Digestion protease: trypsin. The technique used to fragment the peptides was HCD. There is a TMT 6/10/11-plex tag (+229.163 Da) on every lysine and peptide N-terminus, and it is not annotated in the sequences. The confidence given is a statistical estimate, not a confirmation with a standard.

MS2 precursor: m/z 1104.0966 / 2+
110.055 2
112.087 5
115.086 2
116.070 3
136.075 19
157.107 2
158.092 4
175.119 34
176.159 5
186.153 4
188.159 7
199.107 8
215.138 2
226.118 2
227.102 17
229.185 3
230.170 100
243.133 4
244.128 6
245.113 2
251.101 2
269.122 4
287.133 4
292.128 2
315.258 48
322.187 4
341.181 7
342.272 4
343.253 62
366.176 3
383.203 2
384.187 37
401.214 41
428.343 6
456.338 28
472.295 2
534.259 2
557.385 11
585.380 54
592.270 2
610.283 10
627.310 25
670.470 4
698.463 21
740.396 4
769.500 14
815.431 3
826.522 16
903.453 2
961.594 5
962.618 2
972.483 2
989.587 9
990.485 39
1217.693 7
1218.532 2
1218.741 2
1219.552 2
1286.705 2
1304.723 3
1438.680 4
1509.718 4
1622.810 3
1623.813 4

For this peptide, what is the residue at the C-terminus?
Arginine [R].

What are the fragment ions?
175.12 = y1 +R, 401.21 = y3 +PE, 627.31 = y5 +PE, 740.40 = y6 +I, 903.45 = y7 +Y, 990.49 = y8 +S, 1438.68 = y12, 1509.72 = y13 +A, 1622.81 = y14 +L, 343.25 = b1 +I, 456.34 = b2 +I, 585.38 = b3 +E, 698.46 = b4 +L, 769.50 = b5 +A, 826.52 = b6 +G, 989.59 = b7 +Y, 1217.69 = b9 +LD, 1304.72 = b10 +S, 157.11 = y1-H2O, 158.09 = y1-NH3, 287.13 = y2-NH3, 383.20 = y3-H2O, 384.19 = y3-NH3, 610.28 = y5-NH3, 972.48 = y8-H2O, 1286.71 = b10-H2O, 315.26 = a1, 428.34 = a2, 557.39 = a3, 670.47 = a4, 961.59 = a7, 199.11 = int. PE-CO, 215.14 = int. IE-CO, 227.10 = int. PE, 243.13 = int. IE, 251.10 = int. SY, 292.13 = int. AGY, 112.09 = Imm-R-NH3, 136.08 = Imm-Y, 230.17 = whole tag, 1623.81 = y14 isotope

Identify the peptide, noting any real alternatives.
1) IIELAGYLDSYIPEPER, 0.99